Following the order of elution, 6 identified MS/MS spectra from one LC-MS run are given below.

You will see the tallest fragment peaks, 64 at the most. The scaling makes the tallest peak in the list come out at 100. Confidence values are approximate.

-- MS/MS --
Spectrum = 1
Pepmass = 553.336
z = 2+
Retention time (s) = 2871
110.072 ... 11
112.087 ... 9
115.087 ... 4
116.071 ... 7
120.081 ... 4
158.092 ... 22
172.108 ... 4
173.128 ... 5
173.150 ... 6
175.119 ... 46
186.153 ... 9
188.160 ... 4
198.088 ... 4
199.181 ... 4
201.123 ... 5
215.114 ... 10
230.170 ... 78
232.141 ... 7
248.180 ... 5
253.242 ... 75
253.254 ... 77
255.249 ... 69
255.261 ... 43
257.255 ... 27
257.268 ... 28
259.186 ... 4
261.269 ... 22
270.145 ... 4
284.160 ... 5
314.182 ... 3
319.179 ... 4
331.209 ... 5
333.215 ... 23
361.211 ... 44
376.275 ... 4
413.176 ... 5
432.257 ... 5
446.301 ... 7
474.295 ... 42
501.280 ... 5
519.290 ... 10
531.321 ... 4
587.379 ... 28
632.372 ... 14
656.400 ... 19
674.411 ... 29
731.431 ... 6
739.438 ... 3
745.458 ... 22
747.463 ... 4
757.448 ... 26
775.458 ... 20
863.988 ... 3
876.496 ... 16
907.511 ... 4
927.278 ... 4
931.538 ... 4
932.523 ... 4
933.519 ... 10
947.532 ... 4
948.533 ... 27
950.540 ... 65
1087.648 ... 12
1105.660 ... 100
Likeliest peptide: (+229.16)-MILSTVGR, 0.99
Elemental formula: C45[13C]4H89N12[15N]O13S | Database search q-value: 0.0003
Fragment ions: imm(R-NH3) 112.09, y1-NH3 158.09, y1 175.12, y2-NH3 215.11, intact tag 230.17, y2 232.14, y3-NH3 314.18, y3 331.21, a1 333.22, b1 361.21, y4 432.26, a2 446.30, b2 474.30, y5-H2O 501.28, y5 519.29, b3 587.38, y6 632.37, b4-H2O 656.40, b4 674.41, y7 745.46, a5 747.46, b5-H2O 757.45, b5 775.46, prec 1105.66

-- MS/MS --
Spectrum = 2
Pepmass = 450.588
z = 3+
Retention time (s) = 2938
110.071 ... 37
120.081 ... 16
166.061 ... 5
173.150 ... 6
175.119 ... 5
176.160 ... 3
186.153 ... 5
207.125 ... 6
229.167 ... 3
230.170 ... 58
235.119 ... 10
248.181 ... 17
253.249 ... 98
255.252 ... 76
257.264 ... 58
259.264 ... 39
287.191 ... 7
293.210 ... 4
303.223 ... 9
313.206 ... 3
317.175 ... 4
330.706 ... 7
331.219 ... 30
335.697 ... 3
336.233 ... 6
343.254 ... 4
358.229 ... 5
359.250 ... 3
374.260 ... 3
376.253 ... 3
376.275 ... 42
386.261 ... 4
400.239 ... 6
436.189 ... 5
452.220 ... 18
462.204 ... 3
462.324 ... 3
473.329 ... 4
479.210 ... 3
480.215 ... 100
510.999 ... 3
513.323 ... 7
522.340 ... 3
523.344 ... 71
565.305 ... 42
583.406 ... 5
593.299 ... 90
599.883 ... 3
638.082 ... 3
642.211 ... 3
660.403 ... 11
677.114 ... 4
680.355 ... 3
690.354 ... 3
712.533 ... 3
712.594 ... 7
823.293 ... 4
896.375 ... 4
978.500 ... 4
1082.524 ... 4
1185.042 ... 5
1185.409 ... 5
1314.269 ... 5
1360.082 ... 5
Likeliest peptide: [+229.1629]-TC[+45.9877]LPHFK[+229.1629], 0.90
Fragment ions: imm(H) 110.07, imm(F) 120.08, int. PH-CO 207.13, intact tag 230.17, int. PH 235.12, a1 303.22, y3++ 330.71, b1 331.22, y1-NH3 359.25, y1 376.28, a2 452.22, b2-H2O 462.20, b2 480.22, y2 523.34, a3 565.31, b3 593.30, y3 660.40, b4 690.35

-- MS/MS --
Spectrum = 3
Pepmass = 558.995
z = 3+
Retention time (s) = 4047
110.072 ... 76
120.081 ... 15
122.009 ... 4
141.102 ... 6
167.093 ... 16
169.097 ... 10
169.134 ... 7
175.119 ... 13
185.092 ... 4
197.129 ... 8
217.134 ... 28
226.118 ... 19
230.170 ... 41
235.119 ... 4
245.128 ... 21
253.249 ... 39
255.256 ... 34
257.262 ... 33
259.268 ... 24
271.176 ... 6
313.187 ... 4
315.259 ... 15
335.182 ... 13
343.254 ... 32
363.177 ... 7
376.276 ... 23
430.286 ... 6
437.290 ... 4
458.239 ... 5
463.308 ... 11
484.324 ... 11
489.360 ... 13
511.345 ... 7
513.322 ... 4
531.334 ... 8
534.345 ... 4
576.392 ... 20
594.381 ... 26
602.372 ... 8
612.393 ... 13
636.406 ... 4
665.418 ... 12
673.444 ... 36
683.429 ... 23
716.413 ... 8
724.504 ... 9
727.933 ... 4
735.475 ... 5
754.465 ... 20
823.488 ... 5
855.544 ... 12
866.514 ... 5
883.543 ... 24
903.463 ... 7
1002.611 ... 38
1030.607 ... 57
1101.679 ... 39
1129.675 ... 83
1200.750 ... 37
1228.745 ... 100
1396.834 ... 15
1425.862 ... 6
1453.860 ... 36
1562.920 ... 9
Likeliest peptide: [+229.1629]-IPATAAC[+45.9877]VPSIK[+229.1629], 0.90
Fragment ions: intact tag 230.17, a1 315.26, b1 343.25, y1 376.28, y2 489.36, b3 511.35, y3 576.39, b4-H2O 594.38, b4 612.39, b5-H2O 665.42, y4 673.44, b5 683.43, b6 754.47, b7 903.46

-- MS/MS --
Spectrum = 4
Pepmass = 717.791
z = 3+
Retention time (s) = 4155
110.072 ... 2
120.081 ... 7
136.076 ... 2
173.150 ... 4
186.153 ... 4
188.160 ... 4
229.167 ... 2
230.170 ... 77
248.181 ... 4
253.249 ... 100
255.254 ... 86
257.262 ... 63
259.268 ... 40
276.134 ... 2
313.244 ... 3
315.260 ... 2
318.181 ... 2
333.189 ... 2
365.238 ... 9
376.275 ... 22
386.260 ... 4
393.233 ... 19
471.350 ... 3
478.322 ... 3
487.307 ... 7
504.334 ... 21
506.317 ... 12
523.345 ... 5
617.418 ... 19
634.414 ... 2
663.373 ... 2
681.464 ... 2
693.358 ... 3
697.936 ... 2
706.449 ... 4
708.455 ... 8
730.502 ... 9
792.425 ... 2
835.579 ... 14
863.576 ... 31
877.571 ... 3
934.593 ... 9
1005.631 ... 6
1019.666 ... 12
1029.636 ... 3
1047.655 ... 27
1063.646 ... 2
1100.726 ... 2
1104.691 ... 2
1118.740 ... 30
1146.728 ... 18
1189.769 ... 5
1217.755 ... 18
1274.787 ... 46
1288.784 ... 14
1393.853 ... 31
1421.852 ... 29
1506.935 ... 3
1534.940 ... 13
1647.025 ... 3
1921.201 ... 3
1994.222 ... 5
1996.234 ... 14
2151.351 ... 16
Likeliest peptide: (+229.16)-YLK(+229.16)PSVAGFLLQK(+229.16), 0.99
Elemental formula: C95[13C]12H174N19[15N]3O23 | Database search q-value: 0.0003
Fragment ions: imm(F) 120.08, imm(Y) 136.08, intact tag 230.17, int. AGF 276.13, int. GFL 318.18, a1 365.24, y1 376.28, b1 393.23, a2 478.32, y2-NH3 487.31, y2 504.33, b2 506.32, y3 617.42, y4 730.50, a3 835.58, b3 863.58, y5 877.57, y6 934.59, y7 1005.63, a5 1019.67, b5 1047.66, y8 1104.69, a6 1118.74, b6 1146.73, a7 1189.77, b7 1217.76, b8 1274.79, y10 1288.78, a9 1393.85, b9 1421.85, a10 1506.94, b10 1534.94, prec 2151.35

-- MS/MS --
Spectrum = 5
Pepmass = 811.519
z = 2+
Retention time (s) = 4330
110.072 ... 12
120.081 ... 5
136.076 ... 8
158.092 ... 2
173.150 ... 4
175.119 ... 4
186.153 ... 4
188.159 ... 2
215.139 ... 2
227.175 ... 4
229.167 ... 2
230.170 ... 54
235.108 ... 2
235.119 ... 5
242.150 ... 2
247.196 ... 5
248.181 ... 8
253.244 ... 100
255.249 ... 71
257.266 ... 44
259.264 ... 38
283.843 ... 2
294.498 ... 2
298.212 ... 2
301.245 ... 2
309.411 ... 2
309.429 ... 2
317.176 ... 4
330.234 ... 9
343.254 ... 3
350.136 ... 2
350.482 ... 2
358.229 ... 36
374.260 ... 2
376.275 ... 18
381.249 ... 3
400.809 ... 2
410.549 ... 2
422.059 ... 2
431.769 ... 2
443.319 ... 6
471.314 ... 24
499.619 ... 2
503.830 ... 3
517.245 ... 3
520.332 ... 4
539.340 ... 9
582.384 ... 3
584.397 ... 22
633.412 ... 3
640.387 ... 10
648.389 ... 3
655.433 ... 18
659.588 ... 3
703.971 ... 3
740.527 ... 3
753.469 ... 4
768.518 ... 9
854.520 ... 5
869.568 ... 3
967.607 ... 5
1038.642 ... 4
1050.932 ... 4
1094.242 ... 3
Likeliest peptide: (+229.16)-QILALTLTYK(+229.16), 0.99
Elemental formula: C71[13C]8H134N14[15N]2O19 | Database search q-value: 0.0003
Fragment ions: imm(Y) 136.08, intact tag 230.17, int. ILA 298.21, a1 330.23, b1 358.23, y1 376.28, a2 443.32, b2 471.31, y2 539.34, b3 584.40, y3 640.39, b4 655.43, a5 740.53, y4 753.47, b5 768.52, y5 854.52, b6 869.57, y6 967.61, y7 1038.64

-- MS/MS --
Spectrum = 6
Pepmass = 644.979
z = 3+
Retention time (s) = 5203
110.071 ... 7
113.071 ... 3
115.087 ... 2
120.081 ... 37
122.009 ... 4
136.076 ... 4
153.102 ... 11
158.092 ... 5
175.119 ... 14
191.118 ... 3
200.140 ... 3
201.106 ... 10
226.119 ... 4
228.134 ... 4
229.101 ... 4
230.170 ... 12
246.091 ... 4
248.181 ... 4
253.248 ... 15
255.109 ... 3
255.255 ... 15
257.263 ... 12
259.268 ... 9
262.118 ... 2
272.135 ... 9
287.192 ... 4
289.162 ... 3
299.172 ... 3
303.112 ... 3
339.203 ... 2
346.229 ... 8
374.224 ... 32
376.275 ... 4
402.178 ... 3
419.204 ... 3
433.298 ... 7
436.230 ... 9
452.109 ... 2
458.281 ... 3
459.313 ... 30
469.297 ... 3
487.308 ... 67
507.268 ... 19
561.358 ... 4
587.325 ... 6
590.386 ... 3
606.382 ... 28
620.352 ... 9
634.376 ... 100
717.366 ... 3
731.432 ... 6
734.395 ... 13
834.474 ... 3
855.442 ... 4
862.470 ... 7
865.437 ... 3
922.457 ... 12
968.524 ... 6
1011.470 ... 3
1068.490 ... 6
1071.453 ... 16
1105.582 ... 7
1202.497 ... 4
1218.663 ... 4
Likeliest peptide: [+229.1629]-GSLFPMC[+45.9877]GMNLAFNR, 0.90
Fragment ions: imm(F) 120.08, y1-NH3 158.09, y1 175.12, int. NL-CO 200.14, int. PM-CO 201.11, int. NL 228.13, int. PM 229.10, intact tag 230.17, int. MN 246.09, int. FN 262.12, y2-NH3 272.14, b1 287.19, y2 289.16, int. NLA 299.17, int. GMN 303.11, a2 346.23, b2 374.22, y3-NH3 419.20, y3 436.23, int. C[+45.9877]GMN 452.11, a3 459.31, b3-H2O 469.30, b3 487.31, y4 507.27, a4 606.38, y5 620.35, b4 634.38, y6-NH3 717.37, b5 731.43, y6 734.40, a6 834.47, b6 862.47, y7 865.44, y8 922.46, b7 1011.47, b8 1068.49, y9 1071.45, y10 1202.50

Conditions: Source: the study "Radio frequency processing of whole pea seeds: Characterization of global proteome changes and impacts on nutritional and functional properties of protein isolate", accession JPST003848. The sample was taken from Lathyrus oleraceus subsp. oleraceus. The sample: material: seed protein isolate. Peptides were generated by digestion with trypsin. Instrument for these spectra: Q Exactive.